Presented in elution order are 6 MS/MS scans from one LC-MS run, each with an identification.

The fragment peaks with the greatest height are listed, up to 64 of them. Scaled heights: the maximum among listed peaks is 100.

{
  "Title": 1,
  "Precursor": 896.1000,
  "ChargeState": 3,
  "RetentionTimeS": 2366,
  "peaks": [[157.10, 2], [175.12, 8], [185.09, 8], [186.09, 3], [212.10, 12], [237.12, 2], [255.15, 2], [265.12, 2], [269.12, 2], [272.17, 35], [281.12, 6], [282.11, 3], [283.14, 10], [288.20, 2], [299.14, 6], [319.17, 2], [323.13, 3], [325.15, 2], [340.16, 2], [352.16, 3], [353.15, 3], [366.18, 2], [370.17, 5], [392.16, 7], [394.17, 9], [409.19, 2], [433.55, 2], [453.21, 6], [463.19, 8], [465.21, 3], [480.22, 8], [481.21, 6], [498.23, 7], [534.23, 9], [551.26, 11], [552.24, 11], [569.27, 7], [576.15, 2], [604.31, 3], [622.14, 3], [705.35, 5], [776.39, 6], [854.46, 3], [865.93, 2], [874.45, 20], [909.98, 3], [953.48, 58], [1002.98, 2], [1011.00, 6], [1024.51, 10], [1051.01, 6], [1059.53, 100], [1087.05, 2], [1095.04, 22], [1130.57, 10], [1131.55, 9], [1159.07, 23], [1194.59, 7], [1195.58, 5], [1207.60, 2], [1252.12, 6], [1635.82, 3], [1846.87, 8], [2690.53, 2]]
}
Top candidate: SPNAGAAPDSAPGQAAVASAYQRFEPR
Probability correct: 90%
Monoisotopic mass: 2685.2895 Da; Protein match: Phenylethanolamine N-methyltransferase (PNMT, P11086); Taxon: Homo sapiens; Measured neutral mass: 2685.278 Da
Marked peaks: a2 = 157.10, y1 = 175.12, b2 = 185.09, internal NA = 186.09, internal PN = 212.10, y2-NH3 = 255.15, y2 = 272.17, b3-H2O = 281.12, b3-NH3 = 282.11, internal PNA = 283.14, b3 = 299.14, internal PNAG = 340.16, b4-H2O = 352.16, b4-NH3 = 353.15, b4 = 370.17, b5-H2O = 409.19, b6-H2O = 480.22, b6-NH3 = 481.21, b6 = 498.23, b7-H2O = 551.26, b7-NH3 = 552.24, b7 = 569.27, y16-NH3++ = 865.93, y16++ = 874.45, y18++ = 953.48, y19++ = 1011.00, y20-NH3++ = 1051.01, y20++ = 1059.53, y21++ = 1095.04, y22++ = 1130.57, y23++ = 1159.07, y24++ = 1194.59, y10-NH3 = 1207.60

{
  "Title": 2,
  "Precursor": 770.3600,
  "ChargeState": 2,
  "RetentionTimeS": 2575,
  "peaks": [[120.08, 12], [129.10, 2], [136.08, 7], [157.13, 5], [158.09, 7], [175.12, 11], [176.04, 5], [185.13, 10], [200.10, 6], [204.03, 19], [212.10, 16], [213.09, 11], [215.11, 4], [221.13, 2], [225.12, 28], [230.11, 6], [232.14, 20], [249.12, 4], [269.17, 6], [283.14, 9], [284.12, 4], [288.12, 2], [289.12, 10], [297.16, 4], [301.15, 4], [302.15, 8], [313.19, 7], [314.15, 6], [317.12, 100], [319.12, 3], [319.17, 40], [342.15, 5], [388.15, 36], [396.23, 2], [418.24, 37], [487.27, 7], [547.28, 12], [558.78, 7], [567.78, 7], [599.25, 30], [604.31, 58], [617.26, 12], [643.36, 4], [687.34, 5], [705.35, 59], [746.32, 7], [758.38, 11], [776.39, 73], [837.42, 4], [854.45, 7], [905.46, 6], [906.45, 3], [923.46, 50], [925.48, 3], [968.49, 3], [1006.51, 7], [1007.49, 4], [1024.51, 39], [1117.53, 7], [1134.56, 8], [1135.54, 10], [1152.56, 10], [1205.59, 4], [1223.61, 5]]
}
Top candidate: (+43.01)-C(+57.02)LAQTFATGEVSGR
Probability correct: 90%
Monoisotopic mass: 1538.7147 Da; Protein match: Phenylethanolamine N-methyltransferase (PNMT, P11086); Taxon: Homo sapiens; Measured neutral mass: 1538.705 Da
Marked peaks: imm(F) = 120.08, internal LA-CO = 157.13, y1-NH3 = 158.09, y1 = 175.12, internal LA = 185.13, internal AQ = 200.10, internal QT-H2O = 212.10, y2-NH3 = 215.11, internal TF-CO = 221.13, internal QT = 230.11, y2 = 232.14, internal TF = 249.12, internal AQT-H2O = 283.14, internal TGE = 288.12, internal AQT = 301.15, y3-NH3 = 302.15, internal LAQ = 313.19, y3 = 319.17, y4 = 418.24, y5 = 547.28, y11-H2O++ = 567.78, y6 = 604.31, y7-H2O = 687.34, y7 = 705.35, y8-H2O = 758.38, y8 = 776.39, y9 = 923.46, y10-NH3 = 1007.49, y10 = 1024.51, y11-H2O = 1134.56, y11-NH3 = 1135.54, y11 = 1152.56, y12-H2O = 1205.59, y12 = 1223.61

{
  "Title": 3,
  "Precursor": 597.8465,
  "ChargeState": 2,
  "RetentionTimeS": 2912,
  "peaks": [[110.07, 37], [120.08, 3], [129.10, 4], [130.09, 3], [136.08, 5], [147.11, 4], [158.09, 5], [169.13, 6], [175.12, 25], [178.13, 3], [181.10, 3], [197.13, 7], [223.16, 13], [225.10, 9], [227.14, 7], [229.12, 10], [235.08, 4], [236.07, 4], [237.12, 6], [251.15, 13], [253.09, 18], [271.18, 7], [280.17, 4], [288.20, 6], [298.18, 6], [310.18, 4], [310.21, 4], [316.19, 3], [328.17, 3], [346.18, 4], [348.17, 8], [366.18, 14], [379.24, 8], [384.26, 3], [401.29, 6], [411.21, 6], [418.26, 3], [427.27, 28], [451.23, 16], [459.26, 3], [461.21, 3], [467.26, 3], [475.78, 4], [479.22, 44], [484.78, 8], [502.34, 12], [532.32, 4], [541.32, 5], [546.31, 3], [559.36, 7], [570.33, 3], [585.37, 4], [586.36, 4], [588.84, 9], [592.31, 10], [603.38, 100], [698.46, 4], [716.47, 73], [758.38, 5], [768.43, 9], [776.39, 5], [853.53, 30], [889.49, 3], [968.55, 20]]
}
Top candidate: (+42.01)-ALDHITTLLR
Probability correct: 99%
Monoisotopic mass: 1193.6768 Da; Protein match: Phenylethanolamine N-methyltransferase (PNMT, P11086); Taxon: Homo sapiens; Measured neutral mass: 1193.678 Da
Marked peaks: imm(H) = 110.07, y1-NH3 = 158.09, y1 = 175.12, internal HI-CO = 223.16, internal DH-CO = 225.10, b2 = 227.14, internal LD = 229.12, internal HI = 251.15, internal DH = 253.09, y2-NH3 = 271.18, y2 = 288.20, internal ITT-H2O = 298.18, internal ITT = 316.19, internal LDH = 366.18, y3-NH3 = 384.26, y3 = 401.29, y7-H2O++ = 418.26, y7++ = 427.27, a4 = 451.23, y8-H2O++ = 475.78, b4 = 479.22, y8++ = 484.78, y4 = 502.34, y9-H2O++ = 532.32, y9++ = 541.32, y5-H2O = 585.37, y5-NH3 = 586.36, p-H2O++ = 588.84, b5 = 592.31, y5 = 603.38, y6-H2O = 698.46, y6 = 716.47, b7-H2O = 776.39, y7 = 853.53, b8-H2O = 889.49, y8 = 968.55

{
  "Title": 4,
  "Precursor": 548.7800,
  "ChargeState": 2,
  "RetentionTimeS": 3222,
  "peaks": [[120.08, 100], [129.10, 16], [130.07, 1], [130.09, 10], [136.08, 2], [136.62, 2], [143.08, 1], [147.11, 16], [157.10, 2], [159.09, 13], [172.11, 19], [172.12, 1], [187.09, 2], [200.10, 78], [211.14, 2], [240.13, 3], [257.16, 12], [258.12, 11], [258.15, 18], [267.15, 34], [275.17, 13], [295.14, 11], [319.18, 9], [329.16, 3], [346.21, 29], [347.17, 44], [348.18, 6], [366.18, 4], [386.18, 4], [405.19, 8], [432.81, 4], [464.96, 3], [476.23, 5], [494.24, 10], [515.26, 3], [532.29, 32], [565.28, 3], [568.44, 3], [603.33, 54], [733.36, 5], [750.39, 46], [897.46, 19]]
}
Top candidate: (+43.01)-GVFFAWAQK
Probability correct: 90%
Monoisotopic mass: 1095.5502 Da; Protein match: Phenylethanolamine N-methyltransferase (PNMT, P11086); Taxon: Homo sapiens; Measured neutral mass: 1095.545 Da
Marked peaks: imm(F) = 120.08, y1-H2O = 129.10, y1-NH3 = 130.09, y1 = 147.11, imm(W) = 159.09, a2 = 172.11, b2 = 200.10, y2-H2O = 257.16, internal AW = 258.12, y2-NH3 = 258.15, internal FF-CO = 267.15, y2 = 275.17, internal FF = 295.14, a3 = 319.18, b3-H2O = 329.16, y3 = 346.21, b3 = 347.17, internal FFA = 366.18, internal WAQ = 386.18, internal FAW = 405.19, b4-H2O = 476.23, b4 = 494.24, y4-NH3 = 515.26, y4 = 532.29, b5 = 565.28, y5 = 603.33, y6-NH3 = 733.36, y6 = 750.39, y7 = 897.46

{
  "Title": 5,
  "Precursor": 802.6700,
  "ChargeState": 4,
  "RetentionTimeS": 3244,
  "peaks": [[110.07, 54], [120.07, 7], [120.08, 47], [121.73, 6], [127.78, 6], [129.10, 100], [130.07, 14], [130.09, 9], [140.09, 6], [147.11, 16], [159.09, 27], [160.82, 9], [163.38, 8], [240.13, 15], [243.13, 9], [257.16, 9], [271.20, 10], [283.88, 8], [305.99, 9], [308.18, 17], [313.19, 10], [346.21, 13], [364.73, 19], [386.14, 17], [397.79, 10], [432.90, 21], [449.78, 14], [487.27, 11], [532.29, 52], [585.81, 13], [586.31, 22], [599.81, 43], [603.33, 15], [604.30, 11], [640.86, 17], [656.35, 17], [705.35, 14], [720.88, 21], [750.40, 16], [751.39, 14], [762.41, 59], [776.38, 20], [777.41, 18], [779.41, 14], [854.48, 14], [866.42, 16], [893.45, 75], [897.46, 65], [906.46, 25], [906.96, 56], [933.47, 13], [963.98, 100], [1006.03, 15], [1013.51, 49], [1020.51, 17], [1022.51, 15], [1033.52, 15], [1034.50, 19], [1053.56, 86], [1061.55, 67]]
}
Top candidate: DLRTYIMPAHLQTGVDDVKGVFFAWAQK via the M+1 peak
Probability correct: 90%
Monoisotopic mass: 3205.6383 Da; Protein match: Phenylethanolamine N-methyltransferase (PNMT, P11086); Taxon: Homo sapiens; Measured neutral mass: 3206.651 Da (M+1 peak)
Marked peaks: imm(H) = 110.07, imm(F) = 120.08, y1-H2O = 129.10, y1-NH3 = 130.09, y1 = 147.11, imm(W) = 159.09, y2-H2O = 257.16, y3 = 346.21, y4 = 532.29, b10++ = 599.81, y5 = 603.33, y11++ = 640.86, b11++ = 656.35, y6 = 750.40, b6 = 762.41, b7 = 893.45, y7 = 897.46, b16++ = 906.46, b16++ isotope = 906.96, b17++ = 963.98, b18++ = 1013.51, y9 = 1053.56, b9 = 1061.55

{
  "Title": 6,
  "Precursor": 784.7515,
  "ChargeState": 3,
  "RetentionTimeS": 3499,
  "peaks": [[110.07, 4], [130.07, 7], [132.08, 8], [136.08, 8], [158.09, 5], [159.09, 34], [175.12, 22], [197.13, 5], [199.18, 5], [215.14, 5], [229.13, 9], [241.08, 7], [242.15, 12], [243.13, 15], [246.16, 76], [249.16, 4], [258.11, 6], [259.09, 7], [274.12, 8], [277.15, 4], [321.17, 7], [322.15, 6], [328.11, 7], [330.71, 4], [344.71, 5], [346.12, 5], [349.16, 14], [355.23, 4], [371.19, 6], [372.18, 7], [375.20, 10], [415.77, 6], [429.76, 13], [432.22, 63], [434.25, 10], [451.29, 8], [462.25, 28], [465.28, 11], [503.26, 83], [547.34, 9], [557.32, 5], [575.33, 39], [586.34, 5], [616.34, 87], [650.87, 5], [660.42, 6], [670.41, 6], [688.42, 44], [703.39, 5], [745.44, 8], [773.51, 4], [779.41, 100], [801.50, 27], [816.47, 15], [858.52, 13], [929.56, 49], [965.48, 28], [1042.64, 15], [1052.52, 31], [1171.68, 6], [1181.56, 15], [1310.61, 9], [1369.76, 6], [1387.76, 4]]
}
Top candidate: PGGHLLLIGALEESWYLAGEAR
Probability correct: 99%
Monoisotopic mass: 2351.2274 Da; Protein match: Phenylethanolamine N-methyltransferase (PNMT, P11086); Taxon: Homo sapiens; Measured neutral mass: 2351.233 Da
Marked peaks: imm(H) = 110.07, imm(Y) = 136.08, y1-NH3 = 158.09, imm(W) = 159.09, y1 = 175.12, internal LE-CO = 215.14, y2-NH3 = 229.13, internal EE-H2O = 241.08, internal IGA = 242.15, internal LE = 243.13, y2 = 246.16, internal YL-CO = 249.16, internal AGE = 258.11, internal EE = 259.09, internal SW = 274.12, internal YL = 277.15, a4 = 321.17, internal EES-H2O = 328.11, b7++ = 344.71, internal EES = 346.12, b4 = 349.16, internal LIGA = 355.23, internal GALE = 371.19, internal LEE = 372.18, y3 = 375.20, b9++ = 429.76, y4 = 432.22, a5 = 434.25, b5 = 462.25, b10++ = 465.28, y5 = 503.26, a6 = 547.34, b6-H2O = 557.32, b6 = 575.33, b12++ = 586.34, y6 = 616.34, b13++ = 650.87, a7 = 660.42, b7-H2O = 670.41, b7 = 688.42, a8 = 773.51, y7 = 779.41, b8 = 801.50, b9 = 858.52, b10 = 929.56, y8 = 965.48, b11 = 1042.64, y9 = 1052.52, b12 = 1171.68, y10 = 1181.56, y11 = 1310.61, b14-H2O = 1369.76, b14 = 1387.76

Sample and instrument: The sample originates from Homo sapiens. Digestion enzyme: trypsin. Fragmented using HCD.